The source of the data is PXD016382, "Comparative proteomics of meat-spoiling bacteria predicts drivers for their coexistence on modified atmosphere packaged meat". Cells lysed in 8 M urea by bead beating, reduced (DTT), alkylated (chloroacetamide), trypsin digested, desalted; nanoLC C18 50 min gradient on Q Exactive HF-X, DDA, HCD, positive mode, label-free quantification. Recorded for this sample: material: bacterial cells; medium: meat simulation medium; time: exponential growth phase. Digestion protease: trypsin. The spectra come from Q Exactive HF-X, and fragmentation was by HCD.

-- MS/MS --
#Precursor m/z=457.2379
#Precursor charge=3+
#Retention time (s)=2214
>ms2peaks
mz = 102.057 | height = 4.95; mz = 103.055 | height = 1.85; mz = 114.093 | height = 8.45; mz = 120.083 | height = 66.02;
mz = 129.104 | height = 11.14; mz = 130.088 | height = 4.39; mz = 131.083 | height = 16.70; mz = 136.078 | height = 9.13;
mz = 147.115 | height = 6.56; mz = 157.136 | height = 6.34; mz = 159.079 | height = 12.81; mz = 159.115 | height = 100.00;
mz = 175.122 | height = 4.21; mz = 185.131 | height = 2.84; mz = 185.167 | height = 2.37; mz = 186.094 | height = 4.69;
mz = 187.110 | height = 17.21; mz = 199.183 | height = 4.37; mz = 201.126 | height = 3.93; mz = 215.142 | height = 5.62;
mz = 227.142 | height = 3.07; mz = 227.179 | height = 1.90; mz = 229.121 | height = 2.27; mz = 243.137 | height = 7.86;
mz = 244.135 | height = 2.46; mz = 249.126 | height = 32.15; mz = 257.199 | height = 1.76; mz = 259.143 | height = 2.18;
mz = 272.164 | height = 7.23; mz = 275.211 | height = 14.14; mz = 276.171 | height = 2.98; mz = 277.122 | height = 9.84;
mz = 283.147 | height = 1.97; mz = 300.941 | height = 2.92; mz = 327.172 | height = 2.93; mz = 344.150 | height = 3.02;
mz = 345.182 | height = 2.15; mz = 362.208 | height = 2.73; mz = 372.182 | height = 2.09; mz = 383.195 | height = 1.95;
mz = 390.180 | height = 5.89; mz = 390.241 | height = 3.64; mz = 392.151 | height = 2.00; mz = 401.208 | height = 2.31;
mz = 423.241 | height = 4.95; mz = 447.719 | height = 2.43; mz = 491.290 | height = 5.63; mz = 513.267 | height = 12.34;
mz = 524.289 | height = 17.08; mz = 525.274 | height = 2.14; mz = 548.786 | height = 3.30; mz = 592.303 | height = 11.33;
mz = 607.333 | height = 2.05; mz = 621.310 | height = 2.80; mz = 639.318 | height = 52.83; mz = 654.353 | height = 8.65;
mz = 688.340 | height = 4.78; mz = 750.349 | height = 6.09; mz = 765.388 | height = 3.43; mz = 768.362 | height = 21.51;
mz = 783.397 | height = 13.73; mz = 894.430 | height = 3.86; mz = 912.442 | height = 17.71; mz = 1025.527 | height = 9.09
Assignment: SVSALEEYTDKK
Probability: 99%
Mods: none
Chemical formula: C59H96N14O23
Matched intensity: 54%
Residues the ladder does not order: S1-V2
Fragment ions: immonium E 102.057; y1-H2O 129.104; y1-NH3 130.088; int SA-CO 131.083; immonium Y 136.078; y1 147.115; int AL-CO 157.136; int SA 159.079; a2 159.115; int AL 185.131; b2 187.110; int LE-CO 215.142; int LE 243.137; int DK 244.135; y2-H2O 257.199; int SAL 272.164; y2 275.211; b4-H2O 327.172; b4 345.182; int LEE 372.182; y6-H2O++ 383.195; y3 390.241; int SALE 401.208; y7-H2O++ 447.719; y4 491.290; y8++ 513.267; y9++ 548.786; y10++ 592.303; y5 654.353; y6-H2O 765.388; y6 783.397; y7-H2O 894.430; y7 912.442; y8 1025.527
Probably mixed in: FEDTFTR, 2+, precursor 458.22. Ions: y1 175.122; y2 276.171; b2 277.122; b3 392.151; y3 423.241; y4 524.289; y5 639.318; y6 768.362